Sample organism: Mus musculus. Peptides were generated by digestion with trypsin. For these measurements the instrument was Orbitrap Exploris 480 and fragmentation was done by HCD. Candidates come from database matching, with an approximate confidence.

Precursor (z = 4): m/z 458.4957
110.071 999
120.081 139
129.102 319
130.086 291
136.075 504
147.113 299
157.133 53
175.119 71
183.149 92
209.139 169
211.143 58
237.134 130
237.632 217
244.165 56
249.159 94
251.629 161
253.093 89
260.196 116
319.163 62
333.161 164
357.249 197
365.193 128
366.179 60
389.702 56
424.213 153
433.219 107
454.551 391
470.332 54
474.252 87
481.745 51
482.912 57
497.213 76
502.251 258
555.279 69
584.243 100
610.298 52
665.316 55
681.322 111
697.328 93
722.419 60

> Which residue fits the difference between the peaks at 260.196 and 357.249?
They sit 97.053 apart, and that matches proline (P) (residue mass 97.053).

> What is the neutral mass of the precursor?
Multiplying (m/z − 1.00728) by 4 gives a neutral mass of 1829.954 Da.

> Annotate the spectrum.
110.071	Imm-H
120.081	Imm-F
129.102	y1-H2O
130.086	y1-NH3
136.075	Imm-Y
147.113	y1
183.149	IP-CO internal
209.139	a2
211.143	IP internal
237.134	b2
251.629	b5++
253.093	HD internal
260.196	y2
333.161	b6++
357.249	y3
365.193	b4
366.179	HDI internal
389.702	b7++
424.213	b8-H2O++
433.219	b8++
454.551	b12+++
470.332	y4
481.745	b9++
497.213	PFHD internal
502.251	b5
555.279	b10++
610.298	PFHDI internal
665.316	b6
681.322	b12++
722.419	y6

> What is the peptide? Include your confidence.
  HVAGHYISPFHDIPLK (prob. 0.99)

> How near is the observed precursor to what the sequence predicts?
Theoretical m/z = 458.4967, thus error = -2.2 ppm.